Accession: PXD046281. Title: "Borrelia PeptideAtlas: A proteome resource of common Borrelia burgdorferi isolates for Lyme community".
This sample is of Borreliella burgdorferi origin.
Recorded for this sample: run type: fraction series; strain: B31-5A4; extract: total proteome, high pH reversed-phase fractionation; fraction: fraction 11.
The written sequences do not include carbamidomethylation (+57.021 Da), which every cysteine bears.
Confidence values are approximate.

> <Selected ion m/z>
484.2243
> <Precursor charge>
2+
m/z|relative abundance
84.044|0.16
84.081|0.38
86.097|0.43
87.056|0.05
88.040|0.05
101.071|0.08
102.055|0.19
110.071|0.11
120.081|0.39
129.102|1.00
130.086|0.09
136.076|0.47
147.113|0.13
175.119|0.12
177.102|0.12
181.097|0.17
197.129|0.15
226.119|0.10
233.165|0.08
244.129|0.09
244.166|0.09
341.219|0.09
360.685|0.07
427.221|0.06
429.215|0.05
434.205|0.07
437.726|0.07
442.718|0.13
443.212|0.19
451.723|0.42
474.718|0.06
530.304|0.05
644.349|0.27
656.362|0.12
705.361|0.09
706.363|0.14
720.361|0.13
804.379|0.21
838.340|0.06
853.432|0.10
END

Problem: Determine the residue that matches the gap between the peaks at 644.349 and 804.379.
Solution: The two peaks differ by 160.030; this matches cysteine (C) with carbamidomethylation, residue mass 160.031.

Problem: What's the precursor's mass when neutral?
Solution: 966.434 Da, found by subtracting 1.00728 from the m/z and multiplying the difference by 2.

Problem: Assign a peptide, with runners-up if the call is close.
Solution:
1) YCNNLQR, high

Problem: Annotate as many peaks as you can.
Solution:
- Q-NH3 immonium, 84.04
- L/I immonium, 86.10
- N immonium, 87.06
- Q immonium, 101.07
- Y immonium, 136.08
- y1, 175.12
- y4, 530.30
- y5, 644.35
- y6, 804.38

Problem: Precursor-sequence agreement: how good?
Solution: Taking 484.2244 as the calculated m/z, the error equals -0.1 ppm.

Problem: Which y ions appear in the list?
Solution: y1, y4, y5 and y6.

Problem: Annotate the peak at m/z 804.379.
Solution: At m/z 804.379 the ion is y6, which denotes the last 6 residues (CNNLQR), charge 1+.